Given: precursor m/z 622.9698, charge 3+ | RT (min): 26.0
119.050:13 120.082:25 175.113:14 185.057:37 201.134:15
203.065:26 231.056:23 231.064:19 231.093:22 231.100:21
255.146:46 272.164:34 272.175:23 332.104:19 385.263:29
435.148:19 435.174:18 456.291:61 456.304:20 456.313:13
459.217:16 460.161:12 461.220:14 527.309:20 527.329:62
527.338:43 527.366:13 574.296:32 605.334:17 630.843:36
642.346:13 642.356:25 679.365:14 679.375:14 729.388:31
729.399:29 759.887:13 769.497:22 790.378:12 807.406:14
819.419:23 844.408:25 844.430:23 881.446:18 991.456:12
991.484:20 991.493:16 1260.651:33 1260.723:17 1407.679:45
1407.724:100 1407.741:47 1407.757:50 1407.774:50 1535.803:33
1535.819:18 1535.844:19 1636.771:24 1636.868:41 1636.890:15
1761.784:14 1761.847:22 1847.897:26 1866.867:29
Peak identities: {"272.175": "y2+ +PR", "385.263": "y3+ +I", "456.291": "y4+ +A", "527.329": "y5+ +A", "642.356": "y6+ +D", "729.388": "y7+ +S", "844.408": "y8+ +D", "991.484": "y9+ +F", "574.296": "y10++ +R", "1260.651": "y11+ +L", "630.843": "y11++", "1407.741": "y12+ +F", "1535.803": "y13+ +Q", "1636.868": "y14+ +T", "231.064": "b2+ +DD", "332.104": "b3+ +T", "460.161": "b4+ +Q", "255.146": "y2-NH3+", "759.887": "y13-NH3++", "203.065": "a2+", "120.082": "imm(F)"}
Candidates:
  DDTQFLRFDSDAAIPR: 0.99
Theoretical neutral mass: 1865.8908 Da | Precursor error: -1.7 ppm | From protein: HLA class I histocompatibility antigen, alpha chain F (HLA-F, P30511) | Species: Homo sapiens | Order not shown by the fragments: P15-R16

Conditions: The sample originates from Homo sapiens. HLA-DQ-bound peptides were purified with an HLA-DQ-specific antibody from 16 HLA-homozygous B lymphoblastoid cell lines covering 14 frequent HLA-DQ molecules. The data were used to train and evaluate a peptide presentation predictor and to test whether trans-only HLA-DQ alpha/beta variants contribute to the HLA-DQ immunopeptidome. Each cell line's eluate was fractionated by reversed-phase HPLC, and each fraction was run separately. Sample details: run type: fraction series; strain: IHW09072; material: HLA-homozygous B lymphoblastoid cells; medium: RPMI with 15% fetal bovine serum and sodium pyruvate; extract: HLA-DQ-bound peptides (SPVL3 antibody affinity eluate); fraction: RP-HPLC fraction 22. The spectra come from peptides that were not subjected to protease digestion. Instrument | TripleTOF 5600.